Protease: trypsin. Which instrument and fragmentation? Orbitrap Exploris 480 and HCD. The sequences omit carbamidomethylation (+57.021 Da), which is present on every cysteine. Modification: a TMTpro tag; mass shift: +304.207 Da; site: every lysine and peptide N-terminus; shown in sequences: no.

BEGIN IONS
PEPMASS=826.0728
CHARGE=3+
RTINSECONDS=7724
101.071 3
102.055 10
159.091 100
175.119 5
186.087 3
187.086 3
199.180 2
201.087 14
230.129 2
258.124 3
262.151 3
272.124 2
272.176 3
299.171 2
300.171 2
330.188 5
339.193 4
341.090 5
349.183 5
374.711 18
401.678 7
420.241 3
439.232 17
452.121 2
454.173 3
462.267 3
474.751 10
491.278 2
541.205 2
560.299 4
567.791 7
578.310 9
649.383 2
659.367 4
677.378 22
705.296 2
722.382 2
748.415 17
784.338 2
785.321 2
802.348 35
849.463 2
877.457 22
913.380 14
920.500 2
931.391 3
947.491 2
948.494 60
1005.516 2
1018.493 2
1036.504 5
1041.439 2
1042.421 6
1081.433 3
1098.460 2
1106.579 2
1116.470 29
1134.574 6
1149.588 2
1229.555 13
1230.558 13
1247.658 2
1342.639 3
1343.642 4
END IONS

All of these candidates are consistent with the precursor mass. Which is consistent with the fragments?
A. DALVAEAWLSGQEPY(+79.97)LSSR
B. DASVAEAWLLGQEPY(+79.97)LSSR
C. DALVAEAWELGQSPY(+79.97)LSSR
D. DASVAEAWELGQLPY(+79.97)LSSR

B fits best. b and y ions matched to peaks: 11 for A, 20 for B, 9 for C and 16 for D.

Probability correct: 0.99
Peak annotations:
101.071: immonium Q
102.055: immonium E
159.091: immonium W
175.119: y1
186.087: internal GQ
201.087: internal AE
230.129: internal AW-28
258.124: internal AW
262.151: y2
272.124: internal AEA
272.176: internal WL-28
299.171: internal LGQ
300.171: internal WL
341.090: internal PY(+79.97)
349.183: y3
401.678: y6(2+)
420.241: b1
454.173: internal PY(+79.97)L
462.267: y4
491.278: b2
541.205: internal PY(+79.97)LS
560.299: b3-18
578.310: b3
649.383: a4
659.367: b4-18
677.378: b4
705.296: y5
748.415: b5
784.338: y6-18
785.321: y6-17
802.348: y6
849.463: a6
877.457: b6
913.380: y7-18
920.500: a7
931.391: y7
948.494: b7
1041.439: y8-18
1042.421: y8-17
1098.460: y9-18
1106.579: a8
1116.470: y9
1134.574: b8
1229.555: y10
1230.558: y10 M+1
1247.658: b9
1342.639: y11
1343.642: y11 M+1